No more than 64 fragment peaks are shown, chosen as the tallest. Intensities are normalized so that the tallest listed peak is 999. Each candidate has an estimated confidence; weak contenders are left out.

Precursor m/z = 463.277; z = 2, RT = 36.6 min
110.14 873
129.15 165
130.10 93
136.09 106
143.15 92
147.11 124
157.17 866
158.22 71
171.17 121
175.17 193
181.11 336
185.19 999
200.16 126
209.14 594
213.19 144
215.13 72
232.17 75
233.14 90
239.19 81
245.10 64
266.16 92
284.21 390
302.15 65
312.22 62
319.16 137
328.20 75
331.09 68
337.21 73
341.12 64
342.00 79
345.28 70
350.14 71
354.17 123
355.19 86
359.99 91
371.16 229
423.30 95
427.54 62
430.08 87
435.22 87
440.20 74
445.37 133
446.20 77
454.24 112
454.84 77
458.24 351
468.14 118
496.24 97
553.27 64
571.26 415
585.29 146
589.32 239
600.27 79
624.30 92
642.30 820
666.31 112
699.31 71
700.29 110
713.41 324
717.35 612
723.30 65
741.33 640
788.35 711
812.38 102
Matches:
1) ALVALSSHK (99%)
Molecular formula: C41H72N12O12
Calculated monoisotopic mass: 924.5393 Da
Explained intensity: 50%
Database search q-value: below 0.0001
Stretches of unproven order: A1-L2, S7-H8
What each peak is:
ion	m/z
immonium H	110.14
y1-H2O	129.15
y1	147.11
a2	157.17
b2	185.19
b3-H2O or y2-H2O	266.16
b3 or y2	284.21
b4-H2O	337.21
y3-NH3	354.17
y3	371.16
y4-H2O	440.20
prec-H2O^2	454.24
y4	458.24
y5-H2O	553.27
y5	571.26
y6-H2O or b7-H2O	624.30
y6	642.30
y7-H2O	723.30
y7	741.33

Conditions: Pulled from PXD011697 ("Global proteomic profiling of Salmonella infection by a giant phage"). Origin (species): Salmonella phage SPN3US. Conditions of this sample: material: cells; medium: M9CA medium with glucose. The peptides come from proteins digested with trypsin. The mass spectrometer used for acquisition was Orbitrap Fusion Lumos. Low-resolution MS/MS; allow 0.5 m/z on fragment masses.